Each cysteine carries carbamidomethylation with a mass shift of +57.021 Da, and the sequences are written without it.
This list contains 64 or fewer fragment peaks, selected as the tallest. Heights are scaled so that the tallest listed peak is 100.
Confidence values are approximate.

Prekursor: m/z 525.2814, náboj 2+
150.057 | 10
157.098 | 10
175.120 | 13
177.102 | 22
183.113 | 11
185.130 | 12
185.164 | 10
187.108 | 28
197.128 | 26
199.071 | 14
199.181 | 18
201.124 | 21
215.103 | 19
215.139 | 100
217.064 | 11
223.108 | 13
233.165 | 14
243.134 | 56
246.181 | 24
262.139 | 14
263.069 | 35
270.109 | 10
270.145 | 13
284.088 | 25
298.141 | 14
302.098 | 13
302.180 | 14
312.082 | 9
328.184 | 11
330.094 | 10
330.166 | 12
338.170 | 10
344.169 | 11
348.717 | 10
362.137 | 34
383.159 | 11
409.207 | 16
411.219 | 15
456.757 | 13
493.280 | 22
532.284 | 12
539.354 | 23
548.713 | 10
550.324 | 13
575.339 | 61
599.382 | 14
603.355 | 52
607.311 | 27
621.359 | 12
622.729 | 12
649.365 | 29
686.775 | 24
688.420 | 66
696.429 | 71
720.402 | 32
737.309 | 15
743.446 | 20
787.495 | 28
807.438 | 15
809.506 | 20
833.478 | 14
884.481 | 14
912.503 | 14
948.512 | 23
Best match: M(ox)DVISELVK
Confidence: confident, 99%
Mass error: +0.8 ppm | Backbone bonds with an ion: 4 of 8 | Neutral mass: 1048.548 Da | Residues the ladder does not order: M1-D2, S5-L7, V8-K9
Peaks accounted for: b2-CH4SO+ 199.071, y2+ 246.181, b2+ 263.069, b3-CH4SO+ 298.141, b3+ 362.137, precursor-CH4SO++ 493.280, y5+ 575.339, y6+ 688.420, y7+ 787.495

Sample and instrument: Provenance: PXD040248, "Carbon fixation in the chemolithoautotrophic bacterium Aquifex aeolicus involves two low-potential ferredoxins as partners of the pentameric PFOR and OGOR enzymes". The sample was sourced from Aquifex aeolicus. Experimental condition: strain: VF5; material: cells; medium: SME mineral medium with thiosulfate under H2/CO2; time: late exponential phase; extract: total protein extract (5% SDS), S-Trap digestion. The digesting enzyme was trypsin. For these measurements the instrument was Q Exactive and fragmentation was done by HCD.